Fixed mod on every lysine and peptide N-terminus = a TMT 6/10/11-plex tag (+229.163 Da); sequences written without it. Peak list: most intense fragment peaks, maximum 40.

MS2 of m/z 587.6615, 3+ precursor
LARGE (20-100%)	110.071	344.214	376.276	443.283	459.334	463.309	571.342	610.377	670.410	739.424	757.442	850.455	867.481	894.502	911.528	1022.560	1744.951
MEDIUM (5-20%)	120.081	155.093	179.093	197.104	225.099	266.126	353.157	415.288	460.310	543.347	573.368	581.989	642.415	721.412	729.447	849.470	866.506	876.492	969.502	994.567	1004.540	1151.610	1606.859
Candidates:
1) NVQVSHQEFSK 99%
Mods: only the fixed ones
Precursor error: +0.2 ppm
Explained intensity: 87%
Species: Canis lupus
Peak identities: 110.071 imm. H | 120.081 imm. F | 197.104 int. SH-CO | 225.099 int. SH | 266.126 int. HQ | 344.214 b1 | 353.157 int. SHQ | 376.276 y1 | 415.288 a2 | 443.283 b2 | 463.309 y2 | 543.347 a3 | 571.342 b3 | 581.989 precursor-NH3^3 | 610.377 y3 | 642.415 a4 | 670.410 b4 | 721.412 y4-H2O | 729.447 a5 | 739.424 y4 | 757.442 b5 | 849.470 y5-H2O | 850.455 y5-NH3 | 866.506 a6 | 867.481 y5 | 876.492 b6-H2O | 894.502 b6 | 994.567 a7 | 1004.540 y6 | 1022.560 b7 | 1151.610 b8

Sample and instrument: Taxon: Canis lupus familiaris. Conditions of this sample: strain: MDCK-II. The sample was digested using trypsin. Tandem mass spectra were obtained on Orbitrap Fusion Lumos.